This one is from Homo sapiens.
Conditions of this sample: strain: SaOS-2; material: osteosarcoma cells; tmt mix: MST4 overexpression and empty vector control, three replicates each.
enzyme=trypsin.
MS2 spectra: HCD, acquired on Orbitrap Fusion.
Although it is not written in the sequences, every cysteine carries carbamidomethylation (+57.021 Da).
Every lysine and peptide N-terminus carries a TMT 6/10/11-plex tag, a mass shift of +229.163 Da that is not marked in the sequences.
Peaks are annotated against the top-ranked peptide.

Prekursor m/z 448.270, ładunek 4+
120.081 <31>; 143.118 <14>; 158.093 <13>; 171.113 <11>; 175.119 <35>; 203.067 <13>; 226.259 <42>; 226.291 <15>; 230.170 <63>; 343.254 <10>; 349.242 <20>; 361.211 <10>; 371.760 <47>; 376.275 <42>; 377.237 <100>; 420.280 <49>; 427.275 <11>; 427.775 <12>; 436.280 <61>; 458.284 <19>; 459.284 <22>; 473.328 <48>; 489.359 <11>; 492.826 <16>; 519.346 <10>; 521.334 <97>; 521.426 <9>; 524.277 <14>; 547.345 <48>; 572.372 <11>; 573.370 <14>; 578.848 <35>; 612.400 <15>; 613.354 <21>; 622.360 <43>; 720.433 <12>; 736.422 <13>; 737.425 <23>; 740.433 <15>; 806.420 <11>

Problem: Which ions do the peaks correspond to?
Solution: 376.28 [y1 +K] | 473.33 [y2 +P] | 371.76 [y4++ +LR] | 436.28 [y5++ +E] | 492.83 [y6++ +L] | 521.33 [y7++ +G] | 578.85 [y8++ +D] | 622.36 [y9++ +S] | 377.24 [b1 +F] | 547.35 [b3 +AV] | 806.42 [b6 +SDG] | 612.40 [y3-NH3] | 427.28 [y5-H2O++] | 613.35 [y9-H2O++] | 349.24 [a1] | 420.28 [a2] | 519.35 [a3] | 143.12 [int(AV-CO)] | 171.11 [int(AV)] | 203.07 [int(SD)] | 120.08 [imm. F] | 230.17 [whole tag] | 427.78 [y5-H2O++ 13C]

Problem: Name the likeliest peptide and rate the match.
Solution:
  FAVSDGLELRPK (0.99)